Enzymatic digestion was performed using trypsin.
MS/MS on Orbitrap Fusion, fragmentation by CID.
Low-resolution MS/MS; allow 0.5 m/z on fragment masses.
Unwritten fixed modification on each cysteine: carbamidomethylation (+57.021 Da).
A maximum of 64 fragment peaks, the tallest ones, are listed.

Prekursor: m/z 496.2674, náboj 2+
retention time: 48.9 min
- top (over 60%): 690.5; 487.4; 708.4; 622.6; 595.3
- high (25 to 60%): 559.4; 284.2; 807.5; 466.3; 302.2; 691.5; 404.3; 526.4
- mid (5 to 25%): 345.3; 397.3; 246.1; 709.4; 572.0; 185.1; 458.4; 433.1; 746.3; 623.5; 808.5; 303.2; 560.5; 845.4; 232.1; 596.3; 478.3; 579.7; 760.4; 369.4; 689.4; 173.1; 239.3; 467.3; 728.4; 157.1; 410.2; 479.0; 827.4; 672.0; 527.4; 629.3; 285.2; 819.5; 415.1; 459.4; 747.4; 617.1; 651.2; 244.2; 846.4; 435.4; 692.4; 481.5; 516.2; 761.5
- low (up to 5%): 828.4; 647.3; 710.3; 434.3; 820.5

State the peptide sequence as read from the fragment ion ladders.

The precursor sits at m/z 496.2674 with charge 2+, so the neutral mass is 990.520 Da.

With water plus a proton (19.018) as the starting point, the y ladder from the C-terminus reads:
y2 246.1: +227.1 = maybe A + R, or K/Q + V, or L/I + N; order not shown
y3 345.3: +99.2 = V
y4 458.4: +113.1 = L/I
y5 559.4: +101.0 = T
y6 690.5: +131.1 = M
y7 819.5: +129.0 = E
MH+ exceeds the last y ion by 172.0, corresponding to maybe A + T, or D + G; order not shown

The b series is read from the N-terminus and starts from a proton (1.007):
b2 173.1: +172.1 = maybe A + T, or D + G; order not shown
b3 302.2: +129.1 = E
b4 433.1: +130.9 = M
b6 647.3: +214.2 = maybe D + V, or L/I + T; order not shown
b7 746.3: +99.0 = V
b8 845.4: +99.1 = V
MH+ - H2O - last b ion: 128.1 = K/Q

What the steps support is [172.1 Da]EMTLVV(K/Q); they leave the rest open. Any L could be I.

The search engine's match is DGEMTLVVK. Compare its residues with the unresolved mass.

Gap 172.1 -> DG (172.048)
Peptide mass: 990.506 Da (calculated).

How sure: 99%
Peak identities: 173.1 (b2) | 246.1 (y2) | 302.2 (b3) | 345.3 (y3) | 410.2 (y7++) | 415.1 (b4-H2O) | 433.1 (b4) | 434.3 (b4 isotope) | 458.4 (y4) | 459.4 (y4 isotope) | 487.4 (precursor-H2O++) | 516.2 (b5-H2O) | 559.4 (y5) | 560.5 (y5 isotope) | 629.3 (b6-H2O) | 647.3 (b6) | 690.5 (y6) | 691.5 (y6 isotope) | 728.4 (b7-H2O) | 746.3 (b7) | 747.4 (b7 isotope) | 819.5 (y7) | 820.5 (y7 isotope) | 827.4 (b8-H2O) | 828.4 (b8-H2O isotope) | 845.4 (b8) | 846.4 (b8 isotope)